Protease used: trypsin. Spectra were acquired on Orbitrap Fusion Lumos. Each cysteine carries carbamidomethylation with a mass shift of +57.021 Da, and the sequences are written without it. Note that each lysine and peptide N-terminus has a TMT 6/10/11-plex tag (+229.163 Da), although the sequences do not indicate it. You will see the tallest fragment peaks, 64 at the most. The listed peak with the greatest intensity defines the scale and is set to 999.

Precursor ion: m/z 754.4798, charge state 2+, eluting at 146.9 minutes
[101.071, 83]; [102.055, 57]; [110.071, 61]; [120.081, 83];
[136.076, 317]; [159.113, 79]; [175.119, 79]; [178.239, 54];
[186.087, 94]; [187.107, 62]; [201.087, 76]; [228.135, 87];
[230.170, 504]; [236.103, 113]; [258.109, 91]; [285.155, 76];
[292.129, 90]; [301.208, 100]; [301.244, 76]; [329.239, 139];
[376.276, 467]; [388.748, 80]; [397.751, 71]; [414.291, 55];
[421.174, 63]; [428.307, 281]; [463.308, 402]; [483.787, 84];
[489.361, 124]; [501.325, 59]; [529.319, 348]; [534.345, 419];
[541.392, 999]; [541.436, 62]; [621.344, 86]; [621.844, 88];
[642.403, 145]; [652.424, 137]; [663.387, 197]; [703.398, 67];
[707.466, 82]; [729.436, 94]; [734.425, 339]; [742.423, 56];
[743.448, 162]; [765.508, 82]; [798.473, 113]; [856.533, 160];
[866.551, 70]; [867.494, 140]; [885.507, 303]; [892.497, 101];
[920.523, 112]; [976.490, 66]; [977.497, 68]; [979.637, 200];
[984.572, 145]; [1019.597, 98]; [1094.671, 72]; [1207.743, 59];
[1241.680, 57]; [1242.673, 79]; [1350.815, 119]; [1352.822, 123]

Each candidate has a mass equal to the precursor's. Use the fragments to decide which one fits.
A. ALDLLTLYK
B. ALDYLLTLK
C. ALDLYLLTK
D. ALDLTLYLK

Answer: D (ALDLTLYLK). Matched b and y ion counts: 11 for A, 9 for B, 9 for C and 15 for D.

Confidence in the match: 99%
Interpreted peaks: 230.170: intact tag | 376.276: y1 | 529.319: b3 | 136.076: imm. Y | 979.637: y6 | 743.448: b5 | 856.533: b6 | 642.403: b4 | 652.424: y3 | 489.361: y2 | 301.208: b1 | 1019.597: b7 | 765.508: y4 | 1094.671: y7 | 866.551: y5 | 1207.743: y8 | 501.325: a3 | 414.291: b2